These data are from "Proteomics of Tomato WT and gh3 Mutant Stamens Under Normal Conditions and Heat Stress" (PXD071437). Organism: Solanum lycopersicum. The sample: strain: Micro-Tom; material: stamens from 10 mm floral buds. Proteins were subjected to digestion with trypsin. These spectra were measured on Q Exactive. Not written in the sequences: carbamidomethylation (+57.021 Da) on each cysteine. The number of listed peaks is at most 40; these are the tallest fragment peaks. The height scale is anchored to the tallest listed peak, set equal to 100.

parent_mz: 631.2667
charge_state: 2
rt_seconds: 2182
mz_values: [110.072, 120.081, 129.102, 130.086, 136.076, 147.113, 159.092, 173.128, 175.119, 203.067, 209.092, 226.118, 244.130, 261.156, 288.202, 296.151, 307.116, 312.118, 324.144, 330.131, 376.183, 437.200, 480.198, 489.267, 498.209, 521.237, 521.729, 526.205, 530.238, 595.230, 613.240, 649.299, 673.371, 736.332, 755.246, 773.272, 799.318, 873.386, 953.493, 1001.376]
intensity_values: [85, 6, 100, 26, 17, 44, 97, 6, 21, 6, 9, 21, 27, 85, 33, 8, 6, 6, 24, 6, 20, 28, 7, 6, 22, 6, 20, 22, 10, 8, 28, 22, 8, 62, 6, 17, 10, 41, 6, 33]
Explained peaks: y1 +K 147.113, y2 +N 261.156, y3 +D 376.183, y4 +L 489.267, y5 +C 649.299, y6 +S 736.332, y7 +H 873.386, y7^2 437.200, y8^2 +W 530.238, b2 +SD 203.067, b4 +WH 526.205, b5 +S 613.240, b5^2 307.116, b6 +C 773.272, b8 +LD 1001.376, y1-H2O 129.102, y1-NH3 130.086, y2-NH3 244.130, y8-H2O^2 521.237, y8-NH3^2 521.729, b5-H2O 595.230, b6-H2O 755.246, a4 498.209, internal-WH-CO 296.151, internal-WH 324.144, H immonium 110.072, W immonium 159.092
Top candidate: SDWHSCLDNK
Conf.: very strong
Alternative assignments: none
Chemical formula: C52H76N16O19S
Monoisotopic mass: 1260.5193 Da
Error: -0.4 ppm
Backbone bonds with an ion: 8 of 9
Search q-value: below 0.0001
Organism: Solanum lycopersicum
Neutral mass: 1260.519 Da